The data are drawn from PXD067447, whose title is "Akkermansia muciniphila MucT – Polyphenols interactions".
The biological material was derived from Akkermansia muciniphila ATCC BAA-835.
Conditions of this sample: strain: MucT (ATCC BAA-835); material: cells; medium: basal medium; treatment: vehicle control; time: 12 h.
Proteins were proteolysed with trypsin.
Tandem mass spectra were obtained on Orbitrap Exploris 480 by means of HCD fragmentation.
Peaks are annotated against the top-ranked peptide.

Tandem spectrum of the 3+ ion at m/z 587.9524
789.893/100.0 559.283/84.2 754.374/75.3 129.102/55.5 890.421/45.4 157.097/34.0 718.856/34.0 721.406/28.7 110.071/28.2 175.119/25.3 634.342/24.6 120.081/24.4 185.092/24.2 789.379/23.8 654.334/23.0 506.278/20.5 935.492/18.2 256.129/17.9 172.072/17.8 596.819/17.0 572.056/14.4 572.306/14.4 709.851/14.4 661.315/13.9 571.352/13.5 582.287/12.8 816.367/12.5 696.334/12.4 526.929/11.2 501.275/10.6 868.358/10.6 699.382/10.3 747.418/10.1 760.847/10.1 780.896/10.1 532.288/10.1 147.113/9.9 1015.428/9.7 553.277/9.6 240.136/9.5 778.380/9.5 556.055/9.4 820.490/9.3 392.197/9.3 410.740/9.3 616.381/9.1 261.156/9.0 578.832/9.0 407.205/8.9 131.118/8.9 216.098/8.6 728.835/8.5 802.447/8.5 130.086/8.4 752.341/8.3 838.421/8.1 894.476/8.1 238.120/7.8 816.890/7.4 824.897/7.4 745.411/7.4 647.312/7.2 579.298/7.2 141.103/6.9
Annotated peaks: {"147.113": "y1 +K", "261.156": "y2 +N", "392.197": "y3 +M", "634.342": "y5 +NK", "747.418": "y6 +I", "894.476": "y7 +F", "696.334": "y11 2+", "760.847": "y12 2+ +E", "824.897": "y13 2+ +Q", "868.358": "b7", "1015.428": "b8 +F", "129.102": "y1-H2O", "130.086": "y1-NH3", "752.341": "y12-NH3 2+", "816.367": "y13-NH3 2+", "582.287": "p-NH3 3+", "110.071": "imm H", "120.081": "imm F"}
Putative peptide: IQEHDC(pam)AFINKMNK
Confidence: leaning, 70%
Close rivals: nothing close
Measured neutral mass: 1760.835 Da